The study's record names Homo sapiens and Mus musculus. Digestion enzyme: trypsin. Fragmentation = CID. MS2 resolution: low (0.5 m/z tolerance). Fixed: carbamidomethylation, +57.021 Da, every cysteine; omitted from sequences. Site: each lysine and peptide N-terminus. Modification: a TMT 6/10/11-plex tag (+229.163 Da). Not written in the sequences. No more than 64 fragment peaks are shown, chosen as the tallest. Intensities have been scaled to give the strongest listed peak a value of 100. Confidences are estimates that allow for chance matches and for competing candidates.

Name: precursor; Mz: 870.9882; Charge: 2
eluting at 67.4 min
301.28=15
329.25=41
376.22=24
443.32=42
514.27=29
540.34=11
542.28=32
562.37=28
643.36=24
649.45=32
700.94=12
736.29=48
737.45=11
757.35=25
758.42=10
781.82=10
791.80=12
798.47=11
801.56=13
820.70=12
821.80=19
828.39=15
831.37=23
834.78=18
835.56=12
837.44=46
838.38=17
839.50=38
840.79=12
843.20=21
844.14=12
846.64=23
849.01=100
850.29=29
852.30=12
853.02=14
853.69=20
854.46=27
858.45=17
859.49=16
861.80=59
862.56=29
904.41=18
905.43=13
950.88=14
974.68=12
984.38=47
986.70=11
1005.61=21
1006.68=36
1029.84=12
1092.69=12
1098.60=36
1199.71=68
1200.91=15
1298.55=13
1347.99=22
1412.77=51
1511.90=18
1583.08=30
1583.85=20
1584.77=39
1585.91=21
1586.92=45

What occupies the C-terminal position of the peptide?
K = lysine.

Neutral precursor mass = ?
Evaluating 2 × (m/z − 1.00728) gives 1739.962 Da.

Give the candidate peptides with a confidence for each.
VNVTNFTSSWK (prob. 0.99)

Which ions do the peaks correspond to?
301.28 a1; 329.25 b1; 376.22 y1; 443.32 b2; 514.27 a3; 542.28 b3; 562.37 y2; 643.36 b4; 649.45 y3; 736.29 y4; 737.45 y4 M+1; 757.35 b5; 758.42 b5 M+1; 837.44 y5; 838.38 y5 M+1; 861.80 p-H2O²⁺; 904.41 b6; 905.43 b6 M+1; 984.38 y6; 1005.61 b7; 1092.69 b8; 1098.60 y7; 1199.71 y8; 1298.55 y9; 1412.77 y10

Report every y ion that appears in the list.
y1, y2, y3, y4, y5, y6, y7, y8, y9 and y10.

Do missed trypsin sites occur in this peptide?
None were missed.

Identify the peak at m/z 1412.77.
Assignment for m/z 1412.77: y10, i.e. the last 10 residues (NVTNFTSSWK), charge 1+.

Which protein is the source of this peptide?
Spectrin beta chain, erythrocytic (SPTB, P11277, Homo sapiens), residues 193 to 203; the same sequence is also encoded elsewhere (other genes: 1).